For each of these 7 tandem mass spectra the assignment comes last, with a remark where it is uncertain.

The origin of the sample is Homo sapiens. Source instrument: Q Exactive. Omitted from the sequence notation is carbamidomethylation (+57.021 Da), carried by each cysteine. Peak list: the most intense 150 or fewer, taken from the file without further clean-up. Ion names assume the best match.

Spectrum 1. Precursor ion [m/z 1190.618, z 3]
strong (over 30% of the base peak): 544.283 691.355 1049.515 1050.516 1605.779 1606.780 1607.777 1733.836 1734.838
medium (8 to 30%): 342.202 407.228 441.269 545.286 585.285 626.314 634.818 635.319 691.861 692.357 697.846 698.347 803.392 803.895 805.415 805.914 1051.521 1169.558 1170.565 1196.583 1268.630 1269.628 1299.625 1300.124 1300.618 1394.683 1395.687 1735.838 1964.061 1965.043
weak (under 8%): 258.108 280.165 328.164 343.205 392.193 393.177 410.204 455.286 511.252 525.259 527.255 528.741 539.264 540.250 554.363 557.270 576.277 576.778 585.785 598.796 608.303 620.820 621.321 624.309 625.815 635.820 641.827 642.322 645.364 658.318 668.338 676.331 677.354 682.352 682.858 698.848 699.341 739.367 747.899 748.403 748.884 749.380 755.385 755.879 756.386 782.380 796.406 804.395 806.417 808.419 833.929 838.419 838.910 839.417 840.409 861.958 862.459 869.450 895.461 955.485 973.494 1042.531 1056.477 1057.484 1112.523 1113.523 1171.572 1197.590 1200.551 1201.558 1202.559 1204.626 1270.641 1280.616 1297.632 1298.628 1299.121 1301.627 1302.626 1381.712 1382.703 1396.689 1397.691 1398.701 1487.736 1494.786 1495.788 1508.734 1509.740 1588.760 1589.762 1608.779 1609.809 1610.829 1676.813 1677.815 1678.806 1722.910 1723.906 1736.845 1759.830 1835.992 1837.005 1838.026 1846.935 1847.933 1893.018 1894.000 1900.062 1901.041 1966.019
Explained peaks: 544.28: y5, 691.36: y6, 838.42: y7, 1049.52: y9, 525.26: y9(2+), 1196.58: y10, 598.80: y10(2+), 1297.63: y11, 1394.68: y12, 697.85: y12(2+), 1508.73: y13, 1605.78: y14, 803.39: y14(2+), 1676.81: y15, 1733.84: y16, 1846.94: y17, 624.31: b6, 1056.48: b10, 528.74: b10(2+), 1169.56: b11, 585.29: b11(2+), 1268.63: b12, 634.82: b12(2+), 1381.71: b13, 1494.79: b14, 747.90: b14(2+), 805.42: b15(2+), 1722.91: b16, 861.96: b16(2+), 1835.99: b17, 1893.02: b18, 1964.06: b19, 527.26: y5-17, 1280.62: y11-17, 1588.76: y14-17, 576.28: b11-18(2+), 1204.63: b12-64, 625.82: b12-18(2+), 682.35: b13-18(2+), 796.41: b15-18(2+), 1900.06: b19-64, 342.20: int(DLL), 392.19: int(FFP), 410.20: int(PNPT), 441.27: int(DLLV), 455.29: int(LLDL), 557.27: int(PNPTF), 343.21: int(DLL) iso1, 545.29: y5 iso1, 576.78: b11-18(2+) iso1, 585.79: b11(2+) iso1, 626.31: b12-18(2+) iso1, 635.32: b12(2+) iso1, 635.82: b12(2+) iso2, 682.86: b13-18(2+) iso1, 692.36: y6 iso1, 698.35: y12(2+) iso1, 698.85: y12(2+) iso2, 699.34: y12(2+) iso3, 748.40: b14(2+) iso1, 803.90: y14(2+) iso1, 804.40: y14(2+) iso2, 805.91: b15(2+) iso1, 806.42: b15(2+) iso2, 839.42: y7 iso1, 840.41: y7 iso2, 862.46: b16(2+) iso1, 1050.52: y9 iso1, 1051.52: y9 iso2, 1057.48: b10 iso1, 1170.57: b11 iso1, 1171.57: b11 iso2, 1197.59: y10 iso1, 1269.63: b12 iso1, 1270.64: b12 iso2, 1298.63: y11 iso1, 1382.70: b13 iso1, 1395.69: y12 iso1, 1396.69: y12 iso2, 1397.69: y12 iso3, 1495.79: b14 iso1, 1509.74: y13 iso1, 1589.76: y14-17 iso1, 1606.78: y14 iso1, 1607.78: y14 iso2, 1608.78: y14 iso3, 1677.82: y15 iso1, 1678.81: y15 iso2, 1723.91: b16 iso1, 1734.84: y16 iso1, 1735.84: y16 iso2, 1736.85: y16 iso3, 1837.01: b17 iso1, 1838.03: b17 iso2, 1847.93: y17 iso1, 1894.00: b18 iso1, 1901.04: b19-64 iso1, 1965.04: b19 iso1, 1966.02: b19 iso2
What it could be:
  GTSQLHGM(+15.99)DLLVLLDLIGAPNPTFPNFFPNSAR via the M+1 peak, probability 0.99
Molecular formula: C162H250N42O47S
Matched intensity: 82%
Precursor neutral mass: 3568.832 Da (M+1 peak)

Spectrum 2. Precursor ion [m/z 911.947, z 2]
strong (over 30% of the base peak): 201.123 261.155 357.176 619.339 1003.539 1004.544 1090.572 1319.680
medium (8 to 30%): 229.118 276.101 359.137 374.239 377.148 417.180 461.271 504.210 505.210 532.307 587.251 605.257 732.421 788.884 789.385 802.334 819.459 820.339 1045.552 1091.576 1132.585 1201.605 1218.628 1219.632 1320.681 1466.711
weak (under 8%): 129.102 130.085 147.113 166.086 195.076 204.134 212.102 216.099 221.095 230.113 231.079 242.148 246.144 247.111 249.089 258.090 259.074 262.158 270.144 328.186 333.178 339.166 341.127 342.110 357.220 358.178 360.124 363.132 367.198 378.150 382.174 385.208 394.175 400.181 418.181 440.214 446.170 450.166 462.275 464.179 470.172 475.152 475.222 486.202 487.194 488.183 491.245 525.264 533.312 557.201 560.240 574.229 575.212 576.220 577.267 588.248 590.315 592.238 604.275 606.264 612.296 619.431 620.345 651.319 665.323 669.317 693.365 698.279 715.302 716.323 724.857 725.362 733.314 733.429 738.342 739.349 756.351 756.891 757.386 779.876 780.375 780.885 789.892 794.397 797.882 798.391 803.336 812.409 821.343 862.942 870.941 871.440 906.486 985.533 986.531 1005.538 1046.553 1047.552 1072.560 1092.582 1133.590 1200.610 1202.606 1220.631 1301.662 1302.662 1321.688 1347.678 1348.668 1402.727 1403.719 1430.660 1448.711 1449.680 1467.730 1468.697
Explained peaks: none
What it could be: none found
Precursor neutral mass: 1821.879 Da

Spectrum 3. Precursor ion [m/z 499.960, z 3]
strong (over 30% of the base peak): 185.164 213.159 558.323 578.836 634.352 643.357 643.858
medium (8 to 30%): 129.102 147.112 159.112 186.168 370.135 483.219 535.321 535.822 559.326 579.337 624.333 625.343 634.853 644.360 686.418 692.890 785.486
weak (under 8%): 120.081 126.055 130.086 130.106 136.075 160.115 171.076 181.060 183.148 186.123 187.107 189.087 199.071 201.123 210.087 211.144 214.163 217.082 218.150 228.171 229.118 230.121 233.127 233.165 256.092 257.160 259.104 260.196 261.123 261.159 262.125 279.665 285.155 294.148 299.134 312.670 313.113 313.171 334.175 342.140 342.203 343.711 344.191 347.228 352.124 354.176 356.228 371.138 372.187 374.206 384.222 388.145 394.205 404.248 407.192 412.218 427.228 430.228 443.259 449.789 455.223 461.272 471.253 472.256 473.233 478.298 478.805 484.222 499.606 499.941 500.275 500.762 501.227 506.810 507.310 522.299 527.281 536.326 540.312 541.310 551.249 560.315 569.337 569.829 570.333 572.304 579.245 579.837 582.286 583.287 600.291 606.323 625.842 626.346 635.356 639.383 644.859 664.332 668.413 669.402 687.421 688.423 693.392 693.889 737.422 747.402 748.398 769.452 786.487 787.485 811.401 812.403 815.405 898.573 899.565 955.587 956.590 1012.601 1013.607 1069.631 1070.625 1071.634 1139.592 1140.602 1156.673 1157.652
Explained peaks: none
What it could be: unassigned
Precursor neutral mass: 1496.858 Da

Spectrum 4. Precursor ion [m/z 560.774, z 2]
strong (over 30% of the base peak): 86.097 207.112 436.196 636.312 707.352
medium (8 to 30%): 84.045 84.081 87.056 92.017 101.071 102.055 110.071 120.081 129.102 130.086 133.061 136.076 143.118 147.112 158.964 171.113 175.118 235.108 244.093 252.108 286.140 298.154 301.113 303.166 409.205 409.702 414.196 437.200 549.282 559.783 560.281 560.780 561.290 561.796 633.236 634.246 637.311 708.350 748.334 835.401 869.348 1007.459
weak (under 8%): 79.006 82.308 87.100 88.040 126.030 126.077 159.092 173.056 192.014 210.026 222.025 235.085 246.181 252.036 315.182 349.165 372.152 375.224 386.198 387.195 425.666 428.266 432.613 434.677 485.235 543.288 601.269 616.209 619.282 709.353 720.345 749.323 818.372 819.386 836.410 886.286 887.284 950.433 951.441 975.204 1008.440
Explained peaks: 175.12: y1, 707.35: y6, 835.40: y7, 173.06: b2, 286.14: b3, 414.20: b4, 428.27: y4-64, 818.37: y7-17, 409.21: y7-18(2+), 386.20: a4, 560.78: p(2+), 84.05: imm(Q-17), 86.10: imm(L/I), 88.04: imm(D), 101.07: imm(Q), 87.10: imm(L/I) iso1, 409.70: y7-18(2+) iso1, 561.29: p(2+) iso1, 561.80: p(2+) iso2, 708.35: y6 iso1, 709.35: y6 iso2, 819.39: y7-17 iso1, 836.41: y7 iso1
What it could be:
  GDLQSQAM(+15.99)VR, probability 0.75
  another sequence or form, probability 0.25
Precursor neutral mass: 1119.533 Da

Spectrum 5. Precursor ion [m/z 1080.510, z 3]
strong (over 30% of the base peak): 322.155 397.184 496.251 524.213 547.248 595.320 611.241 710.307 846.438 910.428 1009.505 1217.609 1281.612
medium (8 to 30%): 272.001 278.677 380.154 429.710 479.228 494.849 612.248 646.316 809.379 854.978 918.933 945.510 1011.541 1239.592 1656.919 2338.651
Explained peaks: none
What it could be: no reliable match
Precursor neutral mass: 3238.508 Da

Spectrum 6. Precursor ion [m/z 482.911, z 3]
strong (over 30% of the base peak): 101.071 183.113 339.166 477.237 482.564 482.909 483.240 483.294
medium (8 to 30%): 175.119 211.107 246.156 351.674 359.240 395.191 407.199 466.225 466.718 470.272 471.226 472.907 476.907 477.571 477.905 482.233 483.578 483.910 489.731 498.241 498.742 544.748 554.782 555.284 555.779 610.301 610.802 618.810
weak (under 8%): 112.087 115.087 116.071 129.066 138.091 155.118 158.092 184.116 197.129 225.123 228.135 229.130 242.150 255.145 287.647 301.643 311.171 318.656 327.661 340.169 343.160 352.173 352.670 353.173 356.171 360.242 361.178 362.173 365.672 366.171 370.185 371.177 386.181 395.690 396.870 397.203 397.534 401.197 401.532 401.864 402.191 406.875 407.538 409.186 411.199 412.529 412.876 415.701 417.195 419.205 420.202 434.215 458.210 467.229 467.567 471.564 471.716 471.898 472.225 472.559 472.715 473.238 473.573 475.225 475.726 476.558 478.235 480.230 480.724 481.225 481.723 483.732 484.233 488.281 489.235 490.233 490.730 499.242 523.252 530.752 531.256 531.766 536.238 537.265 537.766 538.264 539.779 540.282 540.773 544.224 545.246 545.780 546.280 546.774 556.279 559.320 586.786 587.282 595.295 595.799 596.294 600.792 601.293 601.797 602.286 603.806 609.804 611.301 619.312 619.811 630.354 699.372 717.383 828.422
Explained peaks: none
What it could be: no peptide assigned
Precursor neutral mass: 1445.711 Da

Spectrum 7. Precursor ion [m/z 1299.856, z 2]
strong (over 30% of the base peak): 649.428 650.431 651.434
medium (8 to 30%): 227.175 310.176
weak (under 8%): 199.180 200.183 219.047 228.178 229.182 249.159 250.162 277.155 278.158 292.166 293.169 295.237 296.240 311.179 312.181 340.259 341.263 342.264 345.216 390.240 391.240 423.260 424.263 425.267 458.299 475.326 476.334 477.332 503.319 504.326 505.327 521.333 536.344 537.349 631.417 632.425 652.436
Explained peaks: none
What it could be: no peptide assigned
Precursor neutral mass: 2597.697 Da